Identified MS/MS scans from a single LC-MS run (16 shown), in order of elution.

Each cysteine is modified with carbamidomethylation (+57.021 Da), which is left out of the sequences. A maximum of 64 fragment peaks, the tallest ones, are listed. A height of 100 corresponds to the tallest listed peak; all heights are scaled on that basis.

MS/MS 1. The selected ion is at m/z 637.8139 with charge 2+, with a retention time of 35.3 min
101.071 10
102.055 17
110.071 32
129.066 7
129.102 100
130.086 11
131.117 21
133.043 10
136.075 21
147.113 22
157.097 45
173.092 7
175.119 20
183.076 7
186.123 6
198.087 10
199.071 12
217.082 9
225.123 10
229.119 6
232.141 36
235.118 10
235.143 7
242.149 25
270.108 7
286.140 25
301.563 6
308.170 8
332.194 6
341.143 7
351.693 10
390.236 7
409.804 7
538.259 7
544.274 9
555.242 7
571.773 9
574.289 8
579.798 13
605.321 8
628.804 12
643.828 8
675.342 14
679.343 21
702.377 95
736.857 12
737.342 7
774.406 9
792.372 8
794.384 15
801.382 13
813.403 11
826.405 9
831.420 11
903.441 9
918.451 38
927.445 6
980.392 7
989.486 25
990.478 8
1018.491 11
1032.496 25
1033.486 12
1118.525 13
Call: GVEASEPSQGSVK (0.99)
Precursor mass error: -1.4 ppm
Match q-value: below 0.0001
Observed mass: 1273.613 Da
Peak annotations:
Q immonium: 101.071
E immonium: 102.055
a2: 129.102
y1-NH3: 130.086
y1: 147.113
b2: 157.097
int(SE-H2O): 199.071
int(SE): 217.082
int(VE): 229.119
b3: 286.140
y7++: 351.693
y4: 390.236
b6-H2O: 555.242
y6: 605.321
prec-H2O++: 628.804
y7: 702.377
y8-H2O: 813.403
y8: 831.420
y9: 918.451
y10: 989.486
y11: 1118.525

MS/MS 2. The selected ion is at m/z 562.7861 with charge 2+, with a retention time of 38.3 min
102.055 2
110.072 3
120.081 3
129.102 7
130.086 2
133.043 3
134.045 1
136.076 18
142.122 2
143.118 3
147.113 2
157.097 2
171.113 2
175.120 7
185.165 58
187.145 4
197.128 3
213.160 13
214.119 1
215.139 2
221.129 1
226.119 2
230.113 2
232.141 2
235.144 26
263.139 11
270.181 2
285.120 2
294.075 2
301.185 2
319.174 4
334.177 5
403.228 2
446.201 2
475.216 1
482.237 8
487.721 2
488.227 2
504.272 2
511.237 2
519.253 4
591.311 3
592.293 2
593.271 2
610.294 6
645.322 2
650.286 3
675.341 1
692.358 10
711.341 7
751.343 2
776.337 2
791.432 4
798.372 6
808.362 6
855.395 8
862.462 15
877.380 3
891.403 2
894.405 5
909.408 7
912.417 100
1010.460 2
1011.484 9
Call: LVGGSTQYSGR (0.99)
Precursor mass error: -4.0 ppm
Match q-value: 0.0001
Observed mass: 1123.558 Da
Peak annotations:
int(VG-CO): 129.102
Y immonium: 136.076
int(VG): 157.097
y1: 175.120
a2: 185.165
b2: 213.160
int(VGG): 214.119
int(TQ): 230.113
y2: 232.141
b3: 270.181
y3: 319.174
y4: 482.237
y5-NH3: 593.271
y5: 610.294
y6: 711.341
y7: 798.372
y8: 855.395
y9-H2O: 894.405
y9: 912.417
y10: 1011.484

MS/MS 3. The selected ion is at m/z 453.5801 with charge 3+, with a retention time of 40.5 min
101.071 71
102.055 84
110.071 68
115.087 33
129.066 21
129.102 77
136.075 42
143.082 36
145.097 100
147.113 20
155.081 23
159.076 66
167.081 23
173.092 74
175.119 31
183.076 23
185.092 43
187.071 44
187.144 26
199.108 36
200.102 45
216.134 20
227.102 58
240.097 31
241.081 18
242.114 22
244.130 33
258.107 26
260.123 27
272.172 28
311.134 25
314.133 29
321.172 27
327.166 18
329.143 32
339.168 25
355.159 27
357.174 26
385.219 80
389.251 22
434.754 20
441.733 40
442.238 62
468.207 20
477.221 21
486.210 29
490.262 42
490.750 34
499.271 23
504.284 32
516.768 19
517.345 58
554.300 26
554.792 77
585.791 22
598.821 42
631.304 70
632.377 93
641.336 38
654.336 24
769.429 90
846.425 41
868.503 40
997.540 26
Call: AAALSVSKPEETR (0.90)
Precursor mass error: -1.2 ppm
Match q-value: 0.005
Observed mass: 1357.718 Da
Peak annotations:
E immonium: 102.055
a2: 115.087
b2: 143.082
y1: 175.119
y9++: 516.768
y5: 631.304
y7: 846.425
Likely co-fragmented peptide: TASPEQAQEVHDTLRK, charge 4, m/z 453.23; its peaks: y1 147.113, b2 173.092, b3 260.123, b4 357.174, y4 517.345, y6 769.429, y7 868.503, y8 997.540

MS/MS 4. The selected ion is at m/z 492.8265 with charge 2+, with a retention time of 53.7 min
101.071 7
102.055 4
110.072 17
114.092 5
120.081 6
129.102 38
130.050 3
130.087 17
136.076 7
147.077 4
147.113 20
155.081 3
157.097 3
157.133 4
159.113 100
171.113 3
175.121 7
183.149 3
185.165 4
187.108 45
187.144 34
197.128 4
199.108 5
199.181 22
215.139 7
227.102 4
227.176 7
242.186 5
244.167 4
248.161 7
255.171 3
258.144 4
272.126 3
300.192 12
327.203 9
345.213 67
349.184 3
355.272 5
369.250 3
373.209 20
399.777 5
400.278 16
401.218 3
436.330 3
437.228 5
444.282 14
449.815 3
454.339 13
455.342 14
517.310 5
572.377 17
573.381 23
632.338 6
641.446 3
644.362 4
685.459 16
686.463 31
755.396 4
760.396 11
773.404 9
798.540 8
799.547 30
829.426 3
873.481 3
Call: SVIIKVPTK (0.99)
Precursor mass error: +0.5 ppm
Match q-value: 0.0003
Observed mass: 983.638 Da
Peak annotations:
y1-H2O: 129.102
y1-NH3: 130.087
y1: 147.113
a2: 159.113
int(PT-CO): 171.113
b2: 187.108
int(VP): 197.128
int(PT): 199.108
int(II-CO): 199.181
int(II): 227.176
int(IK): 242.186
y2: 248.161
b3: 300.192
y3-H2O: 327.203
y3: 345.213
int(IIK): 355.272
b7++: 369.250
y7++: 399.777
y4: 444.282
int(VIIK): 454.339
y5: 572.377
y6: 685.459
y7: 798.540

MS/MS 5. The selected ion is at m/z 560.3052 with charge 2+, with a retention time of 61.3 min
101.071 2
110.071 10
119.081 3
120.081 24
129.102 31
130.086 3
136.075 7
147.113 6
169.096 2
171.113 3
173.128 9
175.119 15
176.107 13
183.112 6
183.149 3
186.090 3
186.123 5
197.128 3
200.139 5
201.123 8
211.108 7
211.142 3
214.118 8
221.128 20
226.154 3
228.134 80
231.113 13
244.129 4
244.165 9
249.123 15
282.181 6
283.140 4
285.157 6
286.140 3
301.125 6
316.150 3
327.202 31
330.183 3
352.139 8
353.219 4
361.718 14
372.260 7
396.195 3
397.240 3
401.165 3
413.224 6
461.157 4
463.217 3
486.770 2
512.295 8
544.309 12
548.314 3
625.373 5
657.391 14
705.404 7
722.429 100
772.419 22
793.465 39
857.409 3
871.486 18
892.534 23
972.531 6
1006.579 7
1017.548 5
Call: FTVDLGDKPK (0.99)
Precursor mass error: -1.2 ppm
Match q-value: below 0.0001
Observed mass: 1118.596 Da
Peak annotations:
F immonium: 120.081
y1-H2O: 129.102
y1-NH3: 130.086
y1: 147.113
a2: 221.128
y2-H2O: 226.154
b2-H2O: 231.113
y2: 244.165
b2: 249.123
int(DLG): 286.140
int(TVD): 316.150
b3-H2O: 330.183
y3: 372.260
int(DLGD): 401.165
b4: 463.217
y9++: 486.770
y5: 544.309
y6: 657.391
y7: 772.419
y8: 871.486
y9: 972.531
Likely co-fragmented peptide: INVAPLVTHR, charge 2, m/z 560.33; its peaks: y1 175.119, b2 228.134, b3 327.202, y3 413.224, y4 512.295, y5 625.373, y6 722.429, y7 793.465, y8 892.534, y9 1006.579

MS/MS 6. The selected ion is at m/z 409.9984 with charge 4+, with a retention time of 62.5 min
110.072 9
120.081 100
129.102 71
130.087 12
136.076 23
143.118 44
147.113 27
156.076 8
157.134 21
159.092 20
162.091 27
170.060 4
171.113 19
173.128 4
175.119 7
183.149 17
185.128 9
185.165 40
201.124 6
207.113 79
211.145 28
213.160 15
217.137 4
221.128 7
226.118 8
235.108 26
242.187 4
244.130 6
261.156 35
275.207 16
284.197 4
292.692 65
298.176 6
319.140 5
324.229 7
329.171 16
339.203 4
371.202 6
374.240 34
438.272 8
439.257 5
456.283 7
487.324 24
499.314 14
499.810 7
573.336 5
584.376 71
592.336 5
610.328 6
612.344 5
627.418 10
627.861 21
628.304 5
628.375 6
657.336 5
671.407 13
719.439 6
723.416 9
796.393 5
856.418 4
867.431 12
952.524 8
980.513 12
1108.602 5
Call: VLAVAADVRDPAAIKK (0.90)
Precursor mass error: -1.6 ppm
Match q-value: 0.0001
Observed mass: 1635.964 Da
Peak annotations:
y1-H2O: 129.102
y1-NH3: 130.087
y1: 147.113
a2: 185.165
b2: 213.160
y2: 275.207
b3: 284.197
y13++++: 339.203
y9++: 499.314
y6: 627.418
y12++: 627.861

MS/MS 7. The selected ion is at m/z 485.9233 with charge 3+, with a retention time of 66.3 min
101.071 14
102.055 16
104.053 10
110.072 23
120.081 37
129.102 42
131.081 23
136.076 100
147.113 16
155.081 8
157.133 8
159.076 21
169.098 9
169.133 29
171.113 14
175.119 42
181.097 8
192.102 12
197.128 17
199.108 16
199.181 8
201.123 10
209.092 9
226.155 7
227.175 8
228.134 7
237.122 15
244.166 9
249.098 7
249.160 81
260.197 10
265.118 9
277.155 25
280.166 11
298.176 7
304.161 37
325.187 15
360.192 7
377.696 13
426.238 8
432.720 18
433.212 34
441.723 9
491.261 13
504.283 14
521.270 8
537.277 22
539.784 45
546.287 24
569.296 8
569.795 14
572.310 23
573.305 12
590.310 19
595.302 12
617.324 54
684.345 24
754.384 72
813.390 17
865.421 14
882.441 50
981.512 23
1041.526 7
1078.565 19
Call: IYTPVQHALEER (0.99)
Precursor mass error: -2.5 ppm
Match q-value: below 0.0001
Observed mass: 1454.748 Da
Peak annotations:
Q immonium: 101.071
E immonium: 102.055
H immonium: 110.072
Y immonium: 136.076
int(PV-CO): 169.133
int(TP-CO): 171.113
y1: 175.119
int(TP-H2O): 181.097
int(PV): 197.128
int(TP): 199.108
int(VQ): 228.134
int(YT-CO): 237.122
a2: 249.160
int(YT): 265.118
b2: 277.155
int(TPV-H2O): 280.166
int(TPV): 298.176
y2: 304.161
int(PVQ): 325.187
b3-H2O: 360.192
y6++: 377.696
int(TPVQ): 426.238
y7-H2O++: 432.720
y7++: 441.723
y8++: 491.261
y9++: 539.784
y4: 546.287
y10++: 590.310
y5: 617.324
y6: 754.384
y7-NH3: 865.421
y7: 882.441
y8: 981.512
y9: 1078.565

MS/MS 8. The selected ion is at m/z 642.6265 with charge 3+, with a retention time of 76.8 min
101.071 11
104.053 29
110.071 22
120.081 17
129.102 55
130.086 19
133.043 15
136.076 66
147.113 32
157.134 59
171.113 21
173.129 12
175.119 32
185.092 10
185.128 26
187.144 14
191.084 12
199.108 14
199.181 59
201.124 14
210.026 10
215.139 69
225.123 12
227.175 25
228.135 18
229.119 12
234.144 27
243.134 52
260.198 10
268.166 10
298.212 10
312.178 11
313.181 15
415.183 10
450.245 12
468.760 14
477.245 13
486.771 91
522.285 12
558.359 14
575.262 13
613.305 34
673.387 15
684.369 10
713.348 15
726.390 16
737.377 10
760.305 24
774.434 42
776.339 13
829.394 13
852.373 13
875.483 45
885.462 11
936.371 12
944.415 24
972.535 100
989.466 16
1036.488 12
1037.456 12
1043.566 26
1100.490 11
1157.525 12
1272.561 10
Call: HGAAIYIYTCNSPMGDR (0.90)
Precursor mass error: +0.9 ppm
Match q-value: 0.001
Observed mass: 1924.858 Da
Peak annotations:
M immonium: 104.053
H immonium: 110.071
C(cam) immonium: 133.043
Y immonium: 136.076
y1: 175.119
b5: 450.245
y5: 575.262
b6: 613.305
b7: 726.390
y7: 776.339
y8: 936.371

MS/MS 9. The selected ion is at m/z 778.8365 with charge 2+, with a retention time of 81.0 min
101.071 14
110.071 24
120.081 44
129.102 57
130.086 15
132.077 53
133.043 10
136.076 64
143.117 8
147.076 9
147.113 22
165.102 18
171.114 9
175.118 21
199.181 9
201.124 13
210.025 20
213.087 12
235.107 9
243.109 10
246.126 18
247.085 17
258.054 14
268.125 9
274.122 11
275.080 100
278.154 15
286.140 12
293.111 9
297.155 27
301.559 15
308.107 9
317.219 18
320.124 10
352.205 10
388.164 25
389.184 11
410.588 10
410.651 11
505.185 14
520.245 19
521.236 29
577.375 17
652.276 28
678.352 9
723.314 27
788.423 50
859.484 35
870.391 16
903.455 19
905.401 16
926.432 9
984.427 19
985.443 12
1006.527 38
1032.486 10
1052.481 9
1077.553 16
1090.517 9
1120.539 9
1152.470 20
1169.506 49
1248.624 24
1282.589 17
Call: NCIGQNFAMNEMK (0.99)
Precursor mass error: +0.2 ppm
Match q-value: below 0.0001
Observed mass: 1555.658 Da
Peak annotations:
Q immonium: 101.071
F immonium: 120.081
y1-H2O: 129.102
y1-NH3: 130.086
C(cam) immonium: 133.043
y1: 147.113
a2: 247.085
b2-NH3: 258.054
b2: 275.080
y2: 278.154
b3: 388.164
y3-H2O: 389.184
y4: 521.236
y5: 652.276
y6: 723.314
y7: 870.391
b8: 905.401
y8: 984.427
y10-NH3: 1152.470
y10: 1169.506
y11: 1282.589

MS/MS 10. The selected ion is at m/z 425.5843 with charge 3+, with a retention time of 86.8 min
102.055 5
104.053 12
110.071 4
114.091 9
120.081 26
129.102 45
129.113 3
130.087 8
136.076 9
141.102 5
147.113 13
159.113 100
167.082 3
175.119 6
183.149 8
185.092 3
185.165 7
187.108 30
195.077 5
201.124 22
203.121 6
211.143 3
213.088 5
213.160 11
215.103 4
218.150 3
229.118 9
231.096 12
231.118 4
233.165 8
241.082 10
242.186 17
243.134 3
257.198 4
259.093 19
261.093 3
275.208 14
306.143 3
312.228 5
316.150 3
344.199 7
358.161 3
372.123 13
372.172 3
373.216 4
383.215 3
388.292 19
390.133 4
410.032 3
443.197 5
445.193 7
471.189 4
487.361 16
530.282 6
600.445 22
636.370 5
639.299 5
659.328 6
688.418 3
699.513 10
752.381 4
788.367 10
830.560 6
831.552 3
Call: SVEEMVLVLKK (0.99)
Precursor mass error: -0.4 ppm
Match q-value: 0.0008
Observed mass: 1273.731 Da
Peak annotations:
E immonium: 102.055
M immonium: 104.053
y1-H2O: 129.102
y1-NH3: 130.087
y1: 147.113
a2: 159.113
int(VL-CO): 185.165
b2: 187.108
int(VE-CO): 201.124
int(MV-CO): 203.121
int(VL): 213.160
int(VE): 229.118
int(EE-CO): 231.096
int(MV): 231.118
int(EE-H2O): 241.082
int(LK): 242.186
y2-H2O: 257.198
int(EE): 259.093
int(EM): 261.093
y2: 275.208
int(VLV): 312.228
b3: 316.150
int(MVL): 344.199
int(VEE): 358.161
int(EEM-H2O): 372.123
y3: 388.292
int(EEM): 390.133
b4: 445.193
y4: 487.361
y5: 600.445
y6: 699.513
y7: 830.560

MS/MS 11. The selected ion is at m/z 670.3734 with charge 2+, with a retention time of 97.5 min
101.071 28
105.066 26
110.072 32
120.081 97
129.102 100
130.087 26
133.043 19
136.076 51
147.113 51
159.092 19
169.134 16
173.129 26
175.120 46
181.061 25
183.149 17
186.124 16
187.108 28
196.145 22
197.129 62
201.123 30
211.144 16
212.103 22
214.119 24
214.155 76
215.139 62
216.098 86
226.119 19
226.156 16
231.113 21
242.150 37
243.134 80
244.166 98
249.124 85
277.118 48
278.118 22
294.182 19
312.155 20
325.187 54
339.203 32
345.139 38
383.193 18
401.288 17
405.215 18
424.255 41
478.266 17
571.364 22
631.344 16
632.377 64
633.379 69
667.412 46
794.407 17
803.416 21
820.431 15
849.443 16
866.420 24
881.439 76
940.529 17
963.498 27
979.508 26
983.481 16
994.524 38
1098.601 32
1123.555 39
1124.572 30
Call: QLSACLPNIVPK (0.90)
Precursor mass error: -0.5 ppm
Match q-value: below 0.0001
Observed mass: 1338.732 Da
Peak annotations:
a1: 101.071
y1-H2O: 129.102
y1-NH3: 130.087
C(cam) immonium: 133.043
y1: 147.113
a2: 214.155
y2-H2O: 226.156
b2: 242.150
y2: 244.166
b3-NH3: 312.155
int(LPN): 325.187
b4-NH3: 383.193
int(PNIV): 424.255
y6: 667.412
b8-H2O: 866.420
y8: 940.529
b9-H2O: 979.508
y10: 1098.601

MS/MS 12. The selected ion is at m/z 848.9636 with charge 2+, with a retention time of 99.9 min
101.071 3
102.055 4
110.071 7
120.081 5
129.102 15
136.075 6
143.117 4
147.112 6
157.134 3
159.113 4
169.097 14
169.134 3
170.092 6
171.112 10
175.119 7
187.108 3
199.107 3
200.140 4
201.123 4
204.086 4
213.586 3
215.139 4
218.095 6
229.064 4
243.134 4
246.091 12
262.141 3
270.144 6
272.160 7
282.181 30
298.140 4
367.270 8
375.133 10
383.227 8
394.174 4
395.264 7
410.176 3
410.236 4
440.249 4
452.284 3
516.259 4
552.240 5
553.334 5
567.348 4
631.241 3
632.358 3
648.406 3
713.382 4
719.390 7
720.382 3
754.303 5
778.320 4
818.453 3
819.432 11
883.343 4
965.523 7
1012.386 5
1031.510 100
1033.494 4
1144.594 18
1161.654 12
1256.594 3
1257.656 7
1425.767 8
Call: AVTPALIPDNSVISGSR (0.90)
Precursor mass error: -1.7 ppm
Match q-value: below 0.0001
Observed mass: 1695.913 Da
Peak annotations:
a2: 143.117
b2: 171.112
y1: 175.119
int(TPA): 270.144
b3: 272.160
int(PAL): 282.181
int(TPAL): 383.227
int(PALI): 395.264
b5: 440.249
y10++: 516.259
b6: 553.334
b7-H2O: 648.406
y14++: 713.382
y8: 819.432
y10: 1031.510
y11: 1144.594
y14: 1425.767

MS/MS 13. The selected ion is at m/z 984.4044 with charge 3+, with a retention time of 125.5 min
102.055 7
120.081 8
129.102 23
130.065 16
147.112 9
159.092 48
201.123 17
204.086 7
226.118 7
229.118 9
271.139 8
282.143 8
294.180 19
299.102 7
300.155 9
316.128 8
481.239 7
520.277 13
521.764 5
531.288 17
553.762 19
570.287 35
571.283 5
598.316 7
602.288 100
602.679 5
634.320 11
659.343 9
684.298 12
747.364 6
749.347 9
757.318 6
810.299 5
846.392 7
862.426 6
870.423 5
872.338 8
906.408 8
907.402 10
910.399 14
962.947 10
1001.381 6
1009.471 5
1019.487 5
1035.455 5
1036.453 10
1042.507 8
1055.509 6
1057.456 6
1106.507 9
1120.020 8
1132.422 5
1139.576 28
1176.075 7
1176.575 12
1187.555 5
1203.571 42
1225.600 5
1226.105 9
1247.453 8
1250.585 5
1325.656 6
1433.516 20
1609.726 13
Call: KPDDWDDEMDGEWEPPM[+15.9949]IDNPEFK (0.99)
Precursor mass error: -1.2 ppm
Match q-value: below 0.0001
Observed mass: 2950.191 Da
Peak annotations:
E immonium: 102.055
F immonium: 120.081
y1-H2O: 129.102
y1: 147.112
W immonium: 159.092
int(ID-CO): 201.123
int(ID): 229.118
y2: 294.180
int(EW): 316.128
y4: 520.277
y9-CH4SO++: 521.764
y9++: 553.762
y10-CH4SO++: 570.287
y10++: 602.288
y5: 634.320
int(PPM[+15.9949]IDN): 684.298
y6: 749.347
b6: 757.318
b13++: 810.299
y7: 862.426
b7: 872.338
y15++: 910.399
b8: 1001.381
y8: 1009.471
y9: 1106.507
b9: 1132.422
y10-CH4SO: 1139.576
y10: 1203.571
b10: 1247.453
b12: 1433.516

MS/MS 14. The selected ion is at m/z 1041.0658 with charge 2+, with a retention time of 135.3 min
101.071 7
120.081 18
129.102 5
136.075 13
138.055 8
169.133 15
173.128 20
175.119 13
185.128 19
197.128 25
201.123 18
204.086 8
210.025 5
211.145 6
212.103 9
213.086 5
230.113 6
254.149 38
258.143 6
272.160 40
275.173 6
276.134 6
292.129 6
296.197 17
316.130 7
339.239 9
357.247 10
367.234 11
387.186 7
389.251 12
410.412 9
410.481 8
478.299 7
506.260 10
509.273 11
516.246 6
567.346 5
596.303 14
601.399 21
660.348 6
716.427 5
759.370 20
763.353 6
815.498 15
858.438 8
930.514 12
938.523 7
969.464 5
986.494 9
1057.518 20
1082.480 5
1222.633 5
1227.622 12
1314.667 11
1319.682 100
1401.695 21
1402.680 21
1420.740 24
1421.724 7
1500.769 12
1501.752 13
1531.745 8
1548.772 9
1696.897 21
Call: LASLPVVSSGIAQVYSAYQK (0.99)
Precursor mass error: -1.6 ppm
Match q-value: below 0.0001
Observed mass: 2080.117 Da
Peak annotations:
Q immonium: 101.071
y1-H2O: 129.102
Y immonium: 136.075
b2: 185.128
b3-H2O: 254.149
y2-NH3: 258.143
b3: 272.160
y2: 275.173
int(PVV): 296.197
b4-H2O: 367.234
y4: 509.273
y5: 596.303
y6: 759.370
y7: 858.438
y8-NH3: 969.464
y8: 986.494
y9: 1057.518
y11: 1227.622
y12: 1314.667
y13: 1401.695
y14: 1500.769
y16: 1696.897

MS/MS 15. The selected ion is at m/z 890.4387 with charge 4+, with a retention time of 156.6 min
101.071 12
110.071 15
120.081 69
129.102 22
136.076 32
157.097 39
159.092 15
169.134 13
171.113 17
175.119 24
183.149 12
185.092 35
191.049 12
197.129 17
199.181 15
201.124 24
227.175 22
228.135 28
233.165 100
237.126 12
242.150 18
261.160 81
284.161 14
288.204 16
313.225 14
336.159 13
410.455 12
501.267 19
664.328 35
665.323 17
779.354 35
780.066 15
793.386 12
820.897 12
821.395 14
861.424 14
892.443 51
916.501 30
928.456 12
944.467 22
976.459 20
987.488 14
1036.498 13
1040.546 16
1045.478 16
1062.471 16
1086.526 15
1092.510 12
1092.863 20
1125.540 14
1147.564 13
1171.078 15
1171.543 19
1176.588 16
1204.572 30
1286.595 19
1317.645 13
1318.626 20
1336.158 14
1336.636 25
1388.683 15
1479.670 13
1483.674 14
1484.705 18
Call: IFLGGLSAETTEDSIKEHFGSYGNIIDCVVMR (0.90)
Precursor mass error: +2.4 ppm
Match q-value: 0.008
Observed mass: 3557.726 Da
Peak annotations:
H immonium: 110.071
F immonium: 120.081
Y immonium: 136.076
y1: 175.119
int(LGG): 228.135
a2: 233.165
b2: 261.160
y5: 664.328
y6: 779.354
y7: 892.443
y10: 1176.588

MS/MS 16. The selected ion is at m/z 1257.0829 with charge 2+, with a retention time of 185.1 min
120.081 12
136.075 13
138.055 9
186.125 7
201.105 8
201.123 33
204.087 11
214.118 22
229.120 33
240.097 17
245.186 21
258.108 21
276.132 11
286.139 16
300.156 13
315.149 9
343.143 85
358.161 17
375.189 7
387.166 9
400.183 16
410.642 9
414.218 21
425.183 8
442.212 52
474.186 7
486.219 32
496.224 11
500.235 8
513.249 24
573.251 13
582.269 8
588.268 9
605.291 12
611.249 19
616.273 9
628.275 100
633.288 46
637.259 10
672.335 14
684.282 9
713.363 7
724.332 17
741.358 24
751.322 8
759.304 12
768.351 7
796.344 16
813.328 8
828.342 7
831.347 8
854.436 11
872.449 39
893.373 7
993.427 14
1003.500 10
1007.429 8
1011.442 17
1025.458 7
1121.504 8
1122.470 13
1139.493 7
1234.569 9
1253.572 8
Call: DIEQFYNTQIEEMPMNVADLI (0.99)
Precursor mass error: +0.4 ppm
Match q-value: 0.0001
Observed mass: 2512.151 Da
Peak annotations:
F immonium: 120.081
Y immonium: 136.075
a2: 201.123
b2: 229.120
y2: 245.186
int(VAD): 286.139
int(ADL): 300.156
int(PMN): 343.143
b3: 358.161
int(NVAD): 400.183
int(FYN): 425.183
int(PMNV): 442.212
int(MPMN): 474.186
b4: 486.219
int(QIEE): 500.235
int(PMNVA): 513.249
a5: 605.291
b5-NH3: 616.273
int(PMNVAD): 628.275
b5: 633.288
a6: 768.351
b6: 796.344
y8-H2O: 854.436
y8: 872.449
b7-NH3: 893.373
b8-H2O: 993.427
y9: 1003.500
b8: 1011.442
b9-H2O: 1121.504
b9-NH3: 1122.470
b9: 1139.493
b10-H2O: 1234.569

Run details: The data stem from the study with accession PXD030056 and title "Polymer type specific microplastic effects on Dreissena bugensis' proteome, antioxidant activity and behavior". The analysed material came from Dreissena rostriformis bugensis. Sample conditions: material: digestive gland. The protease here was trypsin. What were the spectra measured on? Q Exactive HF-X.